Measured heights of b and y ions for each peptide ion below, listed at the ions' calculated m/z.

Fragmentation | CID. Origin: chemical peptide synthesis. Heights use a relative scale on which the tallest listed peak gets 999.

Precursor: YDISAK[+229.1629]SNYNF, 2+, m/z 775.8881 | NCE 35
279.098 [50][b2]  280.129 [140][y2]
392.182 [50][b3]  443.193 [110][y3]
479.214 [100][b4]  497.774 [80][b7²⁺]
501.266 [30][y6²⁺]  536.785 [40][y7²⁺]
550.251 [80][b5]  554.795 [140][b8²⁺]
557.235 [80][y4]  580.301 [240][y8²⁺]
636.327 [320][b9²⁺]  636.843 [629][y9²⁺]
644.267 [310][y5]  693.349 [999][b10²⁺]
694.356 [529][y10²⁺]  907.509 [629][b6]
994.541 [260][b7]  1001.525 [390][y6]
1072.562 [170][y7]  1108.584 [330][b8]
1159.594 [290][y8]  1271.647 [440][b9]
1272.679 [220][y9]

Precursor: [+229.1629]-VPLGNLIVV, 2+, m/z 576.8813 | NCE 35
217.155 [348][y2]  329.239 [304][b1]
330.239 [130][y3]  443.323 [43][y4]
539.375 [130][b3]  710.440 [87][b5]
823.524 [304][b6]  824.524 [478][y8]
936.608 [999][b7]

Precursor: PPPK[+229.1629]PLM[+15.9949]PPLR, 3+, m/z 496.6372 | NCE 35
175.119 [20][y1]  195.113 [39][b2]
325.215 [255][b4²⁺]  420.244 [118][y7²⁺]
430.284 [20][b6²⁺]  482.309 [137][y4]
503.801 [20][b7²⁺]  552.328 [39][b8²⁺]
598.873 [39][y8²⁺]  629.344 [39][y5]
647.399 [999][y9²⁺]  657.396 [98][b10²⁺]
695.926 [333][y10²⁺]  839.481 [137][y7]

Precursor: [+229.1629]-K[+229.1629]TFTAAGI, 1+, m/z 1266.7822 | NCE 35
587.428 [320][b1]  688.476 [150][b2]
835.544 [230][b3]  936.592 [430][b4]
1007.629 [769][b5]  1078.666 [999][b6]
1135.688 [440][b7]

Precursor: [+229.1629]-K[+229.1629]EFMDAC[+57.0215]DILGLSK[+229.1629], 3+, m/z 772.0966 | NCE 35
358.739 [120][b2²⁺]  376.276 [110][y1]
432.273 [20][b3²⁺]  463.308 [180][y2]
497.793 [30][b4²⁺]  555.307 [400][b5²⁺]
576.392 [110][y3]  587.428 [20][b1]
590.825 [60][b6²⁺]  633.413 [460][y4]
660.855 [10][y10²⁺]  670.841 [100][b7²⁺]
716.471 [30][b2]  728.354 [999][b8²⁺]
746.497 [280][y5]  784.896 [440][b9²⁺]
799.910 [10][y12²⁺]  841.438 [519][b10²⁺]
859.581 [90][y6]  863.539 [20][b3]
864.431 [60][y13²⁺]  869.949 [350][b11²⁺]
926.491 [190][b12²⁺]  970.007 [60][b13²⁺]
974.608 [50][y7]  994.580 [10][b4]
1109.607 [10][b5]  1134.639 [20][y8]
1180.644 [10][b6]  1205.676 [60][y9]

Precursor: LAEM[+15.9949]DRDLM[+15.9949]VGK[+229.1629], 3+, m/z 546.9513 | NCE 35
185.128 [40][b2]  188.642 [10][y1²⁺]
266.686 [30][y3²⁺]  314.171 [30][b3]
340.204 [200][y4²⁺]  366.671 [20][b6²⁺]
376.276 [390][y1]  396.746 [80][y5²⁺]
424.184 [60][b7²⁺]  433.297 [969][y2]
454.260 [50][y6²⁺]  461.206 [50][b4]
480.726 [120][b8²⁺]  532.366 [999][y3]
554.244 [220][b9²⁺]  576.233 [70][b5]
589.824 [220][y8²⁺]  603.778 [320][b10²⁺]
632.289 [120][b11²⁺]  663.341 [190][y9²⁺]
679.401 [80][y4]  727.863 [380][y10²⁺]
732.334 [190][b6]  763.381 [110][y11²⁺]
792.485 [20][y5]  847.361 [80][b7]
907.512 [20][y6]  960.445 [160][b8]
1107.481 [60][b9]

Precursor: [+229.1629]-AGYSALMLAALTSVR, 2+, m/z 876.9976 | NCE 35
274.187 [40][y2]  301.207 [180][b1]
358.229 [200][b2]  359.216 [60][y7²⁺]
361.219 [40][y3]  462.267 [300][y4]
481.279 [10][y9²⁺]  521.292 [330][b3]
537.821 [20][y10²⁺]  575.351 [170][y5]
608.324 [410][b4]  616.855 [20][y12²⁺]
646.388 [300][y6]  679.361 [549][b5]
698.387 [60][y13²⁺]  717.425 [480][y7]
726.898 [30][y14²⁺]  792.445 [999][b6]
830.509 [480][y8]  923.486 [819][b7]
961.550 [569][y9]  1036.570 [480][b8]
1074.634 [430][y10]  1107.607 [500][b9]
1145.671 [400][y11]  1178.644 [370][b10]
1232.703 [689][y12]  1291.728 [160][b11]
1392.776 [140][b12]  1395.766 [210][y13]
1452.788 [470][y14]  1578.876 [80][b14]

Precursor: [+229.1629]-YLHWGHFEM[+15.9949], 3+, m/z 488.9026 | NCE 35
166.053 [160][y1]  295.096 [40][y2]
322.192 [260][b3²⁺]  393.234 [30][b1]
411.666 [60][y6²⁺]  415.232 [130][b4²⁺]
442.164 [80][y3]  443.742 [50][b5²⁺]
480.195 [130][y7²⁺]  506.318 [230][b2]
512.272 [480][b6²⁺]  579.223 [30][y4]
585.806 [190][b7²⁺]  636.245 [190][y5]
643.377 [160][b3]  650.327 [999][b8²⁺]
822.324 [180][y6]  829.456 [30][b4]
886.477 [40][b5]

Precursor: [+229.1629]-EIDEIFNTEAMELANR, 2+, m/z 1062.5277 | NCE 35
359.213 [180][b1]  360.199 [40][y3]
472.297 [130][b2]  473.283 [240][y4]
574.772 [10][y10²⁺]  587.324 [999][b3]
602.326 [60][y5]  704.848 [10][y12²⁺]
716.366 [639][b4]  733.366 [110][y6]
769.369 [10][y13²⁺]  804.403 [380][y7]
829.450 [539][b5]  883.425 [10][y15²⁺]
933.446 [130][y8]  976.519 [290][b6]
1034.494 [619][y9]  1090.562 [170][b7]
1148.536 [290][y10]  1191.609 [80][b8]
1295.605 [639][y11]  1320.652 [200][b9]
1391.689 [180][b10]  1408.689 [310][y12]
1522.730 [90][b11]  1537.732 [679][y13]
1651.772 [150][b12]  1652.758 [290][y14]
1764.856 [50][b13]  1765.843 [190][y15]
1835.893 [30][b14]  1949.936 [70][b15]

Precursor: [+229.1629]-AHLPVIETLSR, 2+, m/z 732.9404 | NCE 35
301.207 [170][b1]  374.239 [50][b5²⁺]
375.235 [10][y3]  430.781 [20][b6²⁺]
438.266 [390][b2]  457.769 [30][y8²⁺]
476.283 [150][y4]  495.303 [50][b7²⁺]
545.827 [60][b8²⁺]  551.350 [440][b3]
582.840 [20][y10²⁺]  602.369 [40][b9²⁺]
605.325 [30][y5]  645.885 [10][b10²⁺]
648.403 [10][b4]  718.409 [70][y6]
747.471 [60][b5]  817.478 [20][y7]
860.556 [60][b6]  914.531 [999][y8]
989.598 [120][b7]  1027.615 [200][y9]
1090.646 [20][b8]  1164.674 [250][y10]
1290.762 [30][b10]

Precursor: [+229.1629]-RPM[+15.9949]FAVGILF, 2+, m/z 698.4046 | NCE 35
279.170 [90][y2]  386.271 [629][b1]
392.254 [30][y3]  424.736 [20][b5²⁺]
474.270 [70][b6²⁺]  502.781 [230][b7²⁺]
548.344 [20][y5]  559.323 [629][b8²⁺]
615.865 [999][b9²⁺]  619.381 [30][y6]
630.359 [30][b3]  777.428 [20][b4]
848.465 [40][b5]  947.533 [60][b6]
1004.555 [90][b7]  1010.538 [20][y9]
1117.639 [200][b8]  1230.723 [20][b9]

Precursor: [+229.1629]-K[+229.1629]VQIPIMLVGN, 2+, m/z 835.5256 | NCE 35
512.850 [20][b5²⁺]  569.392 [150][b6²⁺]
587.428 [40][b1]  634.912 [569][b7²⁺]
686.497 [30][b2]  691.454 [879][b8²⁺]
740.988 [999][b9²⁺]  743.412 [100][y7]
769.499 [460][b10²⁺]  814.555 [110][b3]
856.496 [10][y8]  927.639 [250][b4]
1137.776 [70][b6]  1268.817 [40][b7]
1381.901 [20][b8]

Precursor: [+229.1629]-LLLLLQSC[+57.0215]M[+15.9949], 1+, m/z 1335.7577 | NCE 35
456.338 [190][b2]  541.174 [70][y4]
569.422 [500][b3]  654.259 [60][y5]
682.506 [849][b4]  767.343 [70][y6]
795.591 [869][b5]  880.427 [60][y7]
923.649 [999][b6]  993.511 [50][y8]
1010.681 [480][b7]  1170.712 [280][b8]